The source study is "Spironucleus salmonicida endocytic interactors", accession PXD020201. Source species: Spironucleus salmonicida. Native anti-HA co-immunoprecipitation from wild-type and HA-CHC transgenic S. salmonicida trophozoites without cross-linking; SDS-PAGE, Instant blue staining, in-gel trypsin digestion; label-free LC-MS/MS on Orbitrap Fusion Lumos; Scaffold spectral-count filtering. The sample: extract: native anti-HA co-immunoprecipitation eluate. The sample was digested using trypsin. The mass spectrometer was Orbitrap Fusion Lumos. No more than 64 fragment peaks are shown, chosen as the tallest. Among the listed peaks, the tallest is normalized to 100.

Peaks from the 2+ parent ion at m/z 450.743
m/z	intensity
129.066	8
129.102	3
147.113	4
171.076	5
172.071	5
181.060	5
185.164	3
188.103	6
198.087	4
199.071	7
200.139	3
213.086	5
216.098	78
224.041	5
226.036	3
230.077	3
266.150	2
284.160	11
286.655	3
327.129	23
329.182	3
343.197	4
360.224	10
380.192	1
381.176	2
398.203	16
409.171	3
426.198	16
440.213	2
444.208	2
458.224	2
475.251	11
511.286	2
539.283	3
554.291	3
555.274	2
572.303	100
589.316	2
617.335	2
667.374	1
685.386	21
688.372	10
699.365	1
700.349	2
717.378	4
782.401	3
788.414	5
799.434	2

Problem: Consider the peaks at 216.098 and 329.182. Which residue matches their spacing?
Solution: The separation is 113.084, consistent with leucine or isoleucine (L/I) at residue mass 113.084.

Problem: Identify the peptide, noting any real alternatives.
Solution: TNIPDNVK
Match confidence: almost certain

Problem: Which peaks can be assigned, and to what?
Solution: {"y5": 572.303, "b2": 216.098, "int(PDN)": 327.129, "y6": 685.386, "int(PDNV)": 426.198, "y4": 475.251, "y3": 360.224, "b2-NH3": 199.071, "a2": 188.103, "int(PD)": 213.086, "y1": 147.113, "y6++": 343.197, "b2-H2O": 198.087, "y5++": 286.655, "y7-NH3": 782.401, "y1-H2O": 129.102, "int(DN)": 230.077, "y5-H2O": 554.291, "b3": 329.182, "int(NIPD)": 440.213, "y5-NH3": 555.274, "y7": 799.434, "y4-NH3": 458.224, "y6-H2O": 667.374}

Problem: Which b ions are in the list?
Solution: b2 and b3.

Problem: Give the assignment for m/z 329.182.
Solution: m/z 329.182 is identified as b3, representing the first 3 residues (TNI), charge 1+.